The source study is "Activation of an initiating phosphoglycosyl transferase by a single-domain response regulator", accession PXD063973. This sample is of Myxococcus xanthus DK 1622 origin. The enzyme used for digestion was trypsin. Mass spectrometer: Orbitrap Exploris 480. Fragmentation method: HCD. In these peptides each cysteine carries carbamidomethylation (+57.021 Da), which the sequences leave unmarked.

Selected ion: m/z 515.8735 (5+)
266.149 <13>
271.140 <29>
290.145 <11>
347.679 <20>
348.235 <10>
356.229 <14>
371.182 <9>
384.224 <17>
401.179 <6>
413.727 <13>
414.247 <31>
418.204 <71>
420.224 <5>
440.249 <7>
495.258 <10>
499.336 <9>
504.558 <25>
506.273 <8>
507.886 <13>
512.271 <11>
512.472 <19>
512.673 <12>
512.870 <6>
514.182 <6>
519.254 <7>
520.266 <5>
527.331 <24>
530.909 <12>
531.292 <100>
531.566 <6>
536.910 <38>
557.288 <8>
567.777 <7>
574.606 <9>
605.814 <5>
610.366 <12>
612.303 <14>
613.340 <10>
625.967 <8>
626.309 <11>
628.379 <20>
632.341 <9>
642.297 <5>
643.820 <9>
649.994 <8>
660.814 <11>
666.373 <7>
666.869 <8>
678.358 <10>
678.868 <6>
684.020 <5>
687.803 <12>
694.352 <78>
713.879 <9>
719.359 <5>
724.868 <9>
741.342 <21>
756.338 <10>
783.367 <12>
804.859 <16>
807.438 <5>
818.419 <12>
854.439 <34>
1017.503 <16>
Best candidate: RLSGLTLLLPHGYEGQGPEHSSAR, probability 90%
Molecular formula: C112H179N35O35
Monoisotopic mass: 2574.3303 Da
Precursor mass error: +0.3 ppm
Protein: oxoglutarate dehydrogenase (succinyl-transferring) (sucA, Q1CZK3)
Species: Myxococcus xanthus
Precursor neutral mass: 2574.331 Da
Labelled peaks: {"b4": 414.247, "y4": 420.224, "a5": 499.336, "y14+++": 504.558, "parent-H2O^5": 512.271, "parent-NH3^5": 512.472, "parent-NH3^5 isotope": 512.673, "parent-NH3^5 2nd isotope": 512.870, "b5": 527.331, "y15+++": 536.910, "y5": 557.288, "y16+++": 574.606, "b6-H2O": 610.366, "y17+++": 612.303, "b6": 628.379, "y18+++": 649.994, "y13++": 687.803, "y14++": 756.338, "y7": 783.367, "y15++": 804.859}